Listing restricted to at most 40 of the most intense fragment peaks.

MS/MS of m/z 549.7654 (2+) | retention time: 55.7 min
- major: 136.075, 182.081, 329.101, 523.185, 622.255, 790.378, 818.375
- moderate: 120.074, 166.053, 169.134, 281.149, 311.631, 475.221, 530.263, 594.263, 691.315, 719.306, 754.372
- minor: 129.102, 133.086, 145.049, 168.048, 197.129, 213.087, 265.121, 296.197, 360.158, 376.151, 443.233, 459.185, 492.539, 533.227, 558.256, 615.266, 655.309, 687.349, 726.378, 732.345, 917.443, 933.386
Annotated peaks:
182.08,y1 +Y
281.15,y2 +V
197.13,b2 +VP
475.22,b4 +DY
622.26,b5 +M(+15.99)
719.31,b6 +P
818.38,b7 +V
917.44,b8 +V
558.26,b5-64
655.31,b6-64
754.37,b7-64
169.13,a2
594.26,a5
691.32,a6
790.38,a7
213.09,internal PD
296.20,internal PVV
376.15,internal PDY
443.23,internal M(+15.99)PVV
523.19,internal PDYM(+15.99)
136.08,Y immonium
Sequence: VPDYM(+15.99)PVVY
Estimated confidence: 98%
Competing matches: none in contention
Bonds covered: 6 of 8; Species: Homo sapiens; Precursor neutral mass: 1097.516 Da; Residues the ladder does not order: V1-P2, D3-Y4

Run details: Sample species: Homo sapiens. Sample conditions: strain: C1R.B*35:01; material: B-lymphoblastoid cells; genotype: transfected with HLA-B*35:01; treatment: uninfected; extract: HLA class I peptides immunopurified with W6/32 antibody; fraction: pool 5. Prep note: protease digestion skipped. Instrument of acquisition: Q Exactive.